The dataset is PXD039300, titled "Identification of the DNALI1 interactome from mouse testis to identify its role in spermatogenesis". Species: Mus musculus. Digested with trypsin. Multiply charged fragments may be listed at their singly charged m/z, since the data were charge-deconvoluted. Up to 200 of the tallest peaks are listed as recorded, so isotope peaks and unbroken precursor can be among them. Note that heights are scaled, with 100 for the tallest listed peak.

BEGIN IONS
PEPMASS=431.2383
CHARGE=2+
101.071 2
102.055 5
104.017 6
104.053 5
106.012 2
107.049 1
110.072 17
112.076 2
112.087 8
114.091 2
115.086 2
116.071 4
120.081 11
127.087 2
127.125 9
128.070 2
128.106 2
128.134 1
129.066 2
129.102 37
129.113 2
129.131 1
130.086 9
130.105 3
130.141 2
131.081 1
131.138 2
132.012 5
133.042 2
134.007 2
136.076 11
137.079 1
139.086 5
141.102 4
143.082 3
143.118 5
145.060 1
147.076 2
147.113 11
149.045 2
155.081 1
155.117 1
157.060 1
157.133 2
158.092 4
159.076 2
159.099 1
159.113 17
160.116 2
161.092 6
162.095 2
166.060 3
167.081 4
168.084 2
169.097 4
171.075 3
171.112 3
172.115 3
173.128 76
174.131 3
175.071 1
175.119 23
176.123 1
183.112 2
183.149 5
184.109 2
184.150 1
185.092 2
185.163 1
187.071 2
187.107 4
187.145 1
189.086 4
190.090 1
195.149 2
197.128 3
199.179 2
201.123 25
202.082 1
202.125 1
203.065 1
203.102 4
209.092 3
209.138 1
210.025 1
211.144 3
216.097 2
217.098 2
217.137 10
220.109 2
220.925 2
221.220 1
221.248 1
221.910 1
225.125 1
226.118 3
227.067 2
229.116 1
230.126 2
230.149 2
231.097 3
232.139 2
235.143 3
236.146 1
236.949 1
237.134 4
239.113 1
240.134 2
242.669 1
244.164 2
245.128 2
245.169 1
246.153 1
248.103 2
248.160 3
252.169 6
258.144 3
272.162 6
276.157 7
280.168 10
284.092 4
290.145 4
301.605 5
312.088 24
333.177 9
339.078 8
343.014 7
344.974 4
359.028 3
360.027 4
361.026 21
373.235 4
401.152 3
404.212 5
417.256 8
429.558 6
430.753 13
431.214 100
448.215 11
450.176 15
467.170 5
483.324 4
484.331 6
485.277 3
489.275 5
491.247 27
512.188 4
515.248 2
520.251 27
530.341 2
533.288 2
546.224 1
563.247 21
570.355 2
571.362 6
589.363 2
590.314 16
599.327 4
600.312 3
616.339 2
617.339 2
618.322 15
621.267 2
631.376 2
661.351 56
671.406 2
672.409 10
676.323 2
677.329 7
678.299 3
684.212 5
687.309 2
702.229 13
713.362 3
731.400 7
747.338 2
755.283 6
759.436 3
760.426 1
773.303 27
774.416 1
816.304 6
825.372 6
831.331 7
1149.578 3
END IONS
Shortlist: {"SLAVSAGEK": 0.99}
Modifications: none
Chemical formula: C36H64N10O14
Calculated monoisotopic mass: 860.4603 Da
Precursor mass error: +2.0 ppm
Bond coverage: 7 of 8
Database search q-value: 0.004
Cleavage: one end was not made by the enzyme
Labelled peaks:
| m/z | ion |
|---|---|
| 147.11 | y1 |
| 276.16 | y2 |
| 333.18 | y3 |
| 404.21 | y4 |
| 491.25 | y5 |
| 590.31 | y6 |
| 661.35 | y7 |
| 201.12 | b2 |
| 272.16 | b3 |
| 129.10 | y1-H2O |
| 130.09 | y1-NH3 |
| 258.14 | y2-H2O |
| 183.11 | b2-H2O |
| 173.13 | a2 |
| 244.16 | a3 |
| 216.10 | internal SAG |
| 102.06 | imm(E) |
| 174.13 | a2+i |
| 202.13 | b2+i |